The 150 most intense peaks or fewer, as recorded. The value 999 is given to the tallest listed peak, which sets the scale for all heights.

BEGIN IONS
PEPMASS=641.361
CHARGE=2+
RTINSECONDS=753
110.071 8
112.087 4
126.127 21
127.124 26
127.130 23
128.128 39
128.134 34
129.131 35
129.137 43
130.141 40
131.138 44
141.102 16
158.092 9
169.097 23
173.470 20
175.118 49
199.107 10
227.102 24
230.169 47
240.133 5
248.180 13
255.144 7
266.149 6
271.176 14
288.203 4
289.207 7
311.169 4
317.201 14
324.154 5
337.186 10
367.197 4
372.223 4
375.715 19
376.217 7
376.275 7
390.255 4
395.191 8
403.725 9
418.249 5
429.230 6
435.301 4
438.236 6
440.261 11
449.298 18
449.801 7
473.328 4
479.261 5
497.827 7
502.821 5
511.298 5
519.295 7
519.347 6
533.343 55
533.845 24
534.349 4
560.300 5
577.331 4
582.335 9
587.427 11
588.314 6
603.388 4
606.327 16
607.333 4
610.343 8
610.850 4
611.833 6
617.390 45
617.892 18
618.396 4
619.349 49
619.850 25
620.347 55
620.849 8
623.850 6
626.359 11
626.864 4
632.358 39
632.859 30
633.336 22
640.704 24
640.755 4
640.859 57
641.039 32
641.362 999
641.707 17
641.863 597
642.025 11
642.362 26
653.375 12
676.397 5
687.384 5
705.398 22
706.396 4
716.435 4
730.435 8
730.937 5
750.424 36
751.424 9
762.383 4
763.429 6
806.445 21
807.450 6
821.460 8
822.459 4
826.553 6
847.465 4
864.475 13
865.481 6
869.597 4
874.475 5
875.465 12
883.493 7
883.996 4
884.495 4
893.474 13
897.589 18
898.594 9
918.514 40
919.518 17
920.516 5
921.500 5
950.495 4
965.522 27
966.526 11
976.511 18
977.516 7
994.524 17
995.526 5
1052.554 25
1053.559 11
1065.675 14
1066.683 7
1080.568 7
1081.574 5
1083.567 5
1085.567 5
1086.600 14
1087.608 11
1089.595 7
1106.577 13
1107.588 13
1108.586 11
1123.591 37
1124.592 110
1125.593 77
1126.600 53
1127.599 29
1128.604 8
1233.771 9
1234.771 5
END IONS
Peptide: (tmt)-STTSVTSTLR
Posterior probability: 0.99
Formula: C50[13C]4H97N14[15N]O20
Cleavages seen: 9 of 9
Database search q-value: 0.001
From protein: Methyltransferase-like protein (CTHT_0029030, G0S816)
Protein's organism: Chaetomium thermophilum
Observed mass: 1280.707 Da
Residues the ladder does not order: none
Marked peaks:
mz,ion
175.118,y1
288.203,y2
577.331,y5
676.397,y6
763.429,y7
864.475,y8
965.522,y9
317.201,b1
418.249,b2
519.295,b3
606.327,b4
705.398,b5
806.445,b6
893.474,b7
994.524,b8
158.092,y1-NH3
271.176,y2-NH3
372.223,y3-NH3
560.300,y5-NH3
588.314,b4-H2O
687.384,b5-H2O
875.465,b7-H2O
976.511,b8-H2O
1089.595,b9-H2O
289.207,a1
390.255,a2
865.481,a7
966.526,a8
632.358,precursor-H2O++
641.362,precursor++
112.087,Imm-R-NH3
230.169,whole tag
126.127,tag reporter
127.124,tag reporter
127.130,tag reporter
128.128,tag reporter
128.134,tag reporter
129.131,tag reporter
129.137,tag reporter
130.141,tag reporter
131.138,tag reporter
607.333,b4 isotope
632.859,precursor-H2O++ isotope
641.863,precursor++ isotope
642.362,precursor++ 2nd isotope
706.396,b5 isotope
807.450,b6 isotope
977.516,b8-H2O isotope
995.526,b8 isotope

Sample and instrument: The sample originates from Thermochaetoides thermophila. Sample details: strain: CGMCC 3.17990; material: mycelium; medium: CCM medium; time: 3 days growth; temperature: 30, 50 and 55 °C mixed in one TMT set; fraction: 14. Peptides were produced with trypsin as the protease. The fragmentation method was HCD, and the measurements were made on Q Exactive Plus.